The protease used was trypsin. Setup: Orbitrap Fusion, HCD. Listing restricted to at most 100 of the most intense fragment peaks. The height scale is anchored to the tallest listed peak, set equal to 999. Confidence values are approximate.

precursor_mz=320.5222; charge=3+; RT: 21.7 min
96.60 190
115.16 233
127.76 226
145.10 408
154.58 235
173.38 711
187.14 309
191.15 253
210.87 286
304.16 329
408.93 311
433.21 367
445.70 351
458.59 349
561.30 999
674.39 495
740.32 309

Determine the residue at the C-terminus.
It is arginine (R).

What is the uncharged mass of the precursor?
Neutral mass = 3 × (m/z − 1.00728) = 958.545 Da.

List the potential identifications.
ATLIKEER (99%)

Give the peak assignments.
145.10 a2
304.16 y2
433.21 y3
561.30 y4
674.39 y5

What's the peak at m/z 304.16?
At m/z 304.16: y2, corresponding to the last 2 residues (ER), charge 1+.

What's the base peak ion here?
The ion y4 accounts for m/z 561.30: the last 4 residues (KEER), charge 1+.